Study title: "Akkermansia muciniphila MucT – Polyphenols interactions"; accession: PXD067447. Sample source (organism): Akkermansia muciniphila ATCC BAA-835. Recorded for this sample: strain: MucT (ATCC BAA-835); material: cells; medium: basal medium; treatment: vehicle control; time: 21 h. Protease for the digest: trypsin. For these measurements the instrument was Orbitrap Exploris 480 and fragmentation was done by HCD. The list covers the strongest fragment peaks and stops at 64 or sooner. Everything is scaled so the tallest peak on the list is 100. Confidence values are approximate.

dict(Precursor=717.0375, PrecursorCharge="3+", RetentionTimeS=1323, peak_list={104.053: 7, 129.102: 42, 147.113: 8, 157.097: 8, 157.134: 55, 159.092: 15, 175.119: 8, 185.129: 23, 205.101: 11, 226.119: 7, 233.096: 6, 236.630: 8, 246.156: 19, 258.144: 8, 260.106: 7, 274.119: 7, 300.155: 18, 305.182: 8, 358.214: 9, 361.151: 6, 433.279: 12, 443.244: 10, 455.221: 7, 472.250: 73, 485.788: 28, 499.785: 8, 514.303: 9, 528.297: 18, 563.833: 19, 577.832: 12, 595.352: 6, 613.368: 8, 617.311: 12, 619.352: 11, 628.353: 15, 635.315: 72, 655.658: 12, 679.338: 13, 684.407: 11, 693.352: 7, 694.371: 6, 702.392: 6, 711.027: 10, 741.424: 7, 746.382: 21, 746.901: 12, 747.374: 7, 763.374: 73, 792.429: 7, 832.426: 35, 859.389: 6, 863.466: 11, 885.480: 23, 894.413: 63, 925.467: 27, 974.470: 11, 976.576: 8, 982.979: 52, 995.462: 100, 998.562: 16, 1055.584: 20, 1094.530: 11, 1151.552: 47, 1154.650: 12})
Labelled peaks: 175.119 is y1, 246.156 is y2, 472.250 is y4, 236.630 is y4(2+), 635.315 is y5, 763.374 is y6, 894.413 is y7, 995.462 is y8, 1094.530 is y9, 1151.552 is y10, 613.368 is b5, 684.407 is b6, 741.424 is b7, 885.480 is b9, 443.244 is b9(2+), 998.562 is b10, 499.785 is b10(2+), 1055.584 is b11, 528.297 is b11(2+), 1154.650 is b12, 577.832 is b12(2+), 628.353 is b13(2+), 455.221 is y4-17, 226.119 is b2-17, 595.352 is b5-18, 619.352 is b13-18(2+), 129.102 is int(GV-28), 157.097 is int(GV), 157.134 is int(LA-28), 185.129 is int(LA), 205.101 is int(TM-28), 233.096 is int(TM), 258.144 is int(KE), 260.106 is int(MQ), 104.053 is imm(M)
Putative peptide: NKKELAGSGIGVTMQYPEAR (confidence 90%)
Error: -4.2 ppm
Matched intensity: 67%
Protein: NADH-quinone oxidoreductase subunit I (nuoI, B2ULY5)
Precursor neutral mass: 2148.091 Da
Residues whose order the peaks leave open: N1-L5, S8-G9, P17-E18